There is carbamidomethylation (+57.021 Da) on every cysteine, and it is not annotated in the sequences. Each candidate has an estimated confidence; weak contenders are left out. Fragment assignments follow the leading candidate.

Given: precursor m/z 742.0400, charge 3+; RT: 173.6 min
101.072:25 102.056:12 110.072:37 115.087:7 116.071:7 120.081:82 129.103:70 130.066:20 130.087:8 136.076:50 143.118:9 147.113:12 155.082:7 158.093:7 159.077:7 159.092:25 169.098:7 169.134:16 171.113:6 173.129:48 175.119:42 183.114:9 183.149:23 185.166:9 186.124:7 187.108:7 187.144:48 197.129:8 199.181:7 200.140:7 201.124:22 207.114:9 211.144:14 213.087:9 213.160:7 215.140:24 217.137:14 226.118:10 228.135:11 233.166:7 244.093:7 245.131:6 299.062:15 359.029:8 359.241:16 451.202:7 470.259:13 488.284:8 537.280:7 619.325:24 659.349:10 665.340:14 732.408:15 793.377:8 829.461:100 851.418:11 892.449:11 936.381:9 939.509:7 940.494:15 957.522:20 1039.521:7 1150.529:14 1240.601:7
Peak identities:
101.072: Imm-Q
102.056: Imm-E
110.072: Imm-H
158.093: y1-NH3
159.092: Imm-W
173.129: internal-TV-CO
175.119: y1
183.114: internal-TV-H2O
183.149: internal-PI-CO
187.144: a2
197.129: b2-H2O
200.140: internal-IN-CO
201.124: internal-TV
211.144: internal-PI
215.140: b2
217.137: internal-IM-CO
226.118: internal-QP
228.135: internal-IN
245.131: internal-IM
359.241: y3
470.259: y8-H2O++
488.284: y4
537.280: b5
619.325: y5
665.340: b6
732.408: y6
829.461: y7
851.418: b7
939.509: y8-H2O
940.494: y8-NH3
957.522: y8
1150.529: b10-H2O
Shortlist:
1) TINAHQWSETVQPIMEALR, probability 0.90
Mods: none
Chemical formula: C97H154N28O30S
Calculated monoisotopic mass: 2223.1106 Da
Share of listed intensity explained: 59%
Order not fixed by the main ion series: T1-I2, N3-H5, S8-V11, A17-L18

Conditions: Species sampled: Homo sapiens. Which fragmentation method? HCD.